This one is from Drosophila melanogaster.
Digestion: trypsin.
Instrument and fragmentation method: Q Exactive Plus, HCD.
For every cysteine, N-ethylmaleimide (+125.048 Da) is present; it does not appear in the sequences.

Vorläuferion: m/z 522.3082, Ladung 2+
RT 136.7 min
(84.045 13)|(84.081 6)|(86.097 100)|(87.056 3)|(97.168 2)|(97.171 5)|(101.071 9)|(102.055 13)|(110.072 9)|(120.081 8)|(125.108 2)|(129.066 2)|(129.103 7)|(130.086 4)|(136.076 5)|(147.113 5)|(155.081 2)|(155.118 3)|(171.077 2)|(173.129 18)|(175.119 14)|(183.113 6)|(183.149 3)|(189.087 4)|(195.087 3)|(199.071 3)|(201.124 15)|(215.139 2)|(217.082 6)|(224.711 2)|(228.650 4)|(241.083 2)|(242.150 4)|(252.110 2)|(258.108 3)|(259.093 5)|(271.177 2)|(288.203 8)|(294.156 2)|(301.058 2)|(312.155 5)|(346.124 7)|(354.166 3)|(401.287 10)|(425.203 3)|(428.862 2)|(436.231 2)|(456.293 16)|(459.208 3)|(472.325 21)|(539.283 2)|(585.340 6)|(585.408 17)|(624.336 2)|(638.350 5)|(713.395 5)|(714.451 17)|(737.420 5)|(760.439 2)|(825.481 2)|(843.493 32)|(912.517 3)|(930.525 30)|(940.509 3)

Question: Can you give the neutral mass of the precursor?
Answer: The expression (m/z − 1.00728) × 2 evaluates to 1042.602 Da.

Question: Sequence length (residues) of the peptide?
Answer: Peptide length = 9 residues.

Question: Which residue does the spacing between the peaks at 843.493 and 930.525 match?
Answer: The gap is 87.032, which matches serine (S), residue mass 87.032.

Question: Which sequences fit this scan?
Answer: LSEELALLR, near certain, 99%

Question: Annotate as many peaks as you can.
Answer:
mz,ion
84.045,imm(E-H2O)
86.097,imm(L/I)
102.055,imm(E)
173.129,a2
175.119,y1
183.113,b2-H2O
189.087,int SE-CO
199.071,int SE-H2O
201.124,b2
217.082,int SE
241.083,int EE-H2O
259.093,int EE
271.177,y2-NH3
288.203,y2
312.155,b3-H2O
346.124,int SEE
401.287,y3
459.208,b4
472.325,y4
585.408,y5
714.451,y6
825.481,y7-H2O
843.493,y7
912.517,y8-H2O
930.525,y8

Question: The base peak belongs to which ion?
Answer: The peak at m/z 86.097 is imm(L/I): the immonium ion of leucine or isoleucine.

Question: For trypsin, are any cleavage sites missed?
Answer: Zero.

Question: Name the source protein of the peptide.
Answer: Huntingtin homolog (htt, Q9U999), residues 3197 to 3205.